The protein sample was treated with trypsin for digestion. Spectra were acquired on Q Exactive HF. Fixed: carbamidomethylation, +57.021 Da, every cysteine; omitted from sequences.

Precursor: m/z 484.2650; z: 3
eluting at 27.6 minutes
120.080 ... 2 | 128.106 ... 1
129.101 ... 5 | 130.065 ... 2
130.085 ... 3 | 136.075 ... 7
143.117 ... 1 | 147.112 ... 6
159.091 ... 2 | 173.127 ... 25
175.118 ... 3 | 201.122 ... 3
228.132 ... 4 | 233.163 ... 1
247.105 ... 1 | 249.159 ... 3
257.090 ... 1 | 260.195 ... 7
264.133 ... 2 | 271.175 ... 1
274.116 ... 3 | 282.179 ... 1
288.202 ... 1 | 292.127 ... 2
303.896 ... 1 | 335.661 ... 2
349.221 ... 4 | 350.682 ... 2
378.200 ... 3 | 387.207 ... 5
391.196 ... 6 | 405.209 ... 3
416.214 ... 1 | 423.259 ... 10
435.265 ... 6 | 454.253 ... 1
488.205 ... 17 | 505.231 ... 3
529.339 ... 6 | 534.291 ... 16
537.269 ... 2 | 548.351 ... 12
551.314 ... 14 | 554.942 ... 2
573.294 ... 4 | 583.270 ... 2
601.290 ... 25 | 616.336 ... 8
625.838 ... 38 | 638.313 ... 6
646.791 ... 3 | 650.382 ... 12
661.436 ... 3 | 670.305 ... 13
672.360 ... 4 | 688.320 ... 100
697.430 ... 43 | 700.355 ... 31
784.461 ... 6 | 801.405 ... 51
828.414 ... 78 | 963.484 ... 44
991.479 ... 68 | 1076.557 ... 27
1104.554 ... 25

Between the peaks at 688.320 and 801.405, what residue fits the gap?
For a gap of 113.085, the match is leucine or isoleucine (L/I), with residue mass 113.084.

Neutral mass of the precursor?
It comes to 1449.773 Da, via (m/z − 1.00728) × 3.

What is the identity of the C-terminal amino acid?
Lysine (K).

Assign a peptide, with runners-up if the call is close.
1) SITRDDLVQYIK, 0.99

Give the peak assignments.
147.112 [y1]; 260.195 [y2]; 423.259 [y3]; 551.314 [y4]; 650.382 [y5]; 625.838 [y10(2+)]; 201.122 [b2]; 573.294 [b5]; 688.320 [b6]; 801.405 [b7]; 129.101 [y1-H2O]; 130.085 [y1-NH3]; 534.291 [y4-NH3]; 670.305 [b6-H2O]; 335.661 [b6-H2O(2+)]; 173.127 [a2]; 391.196 [internal VQY]; 405.209 [internal QYI]; 488.205 [internal TRDD]; 136.075 [immonium Y]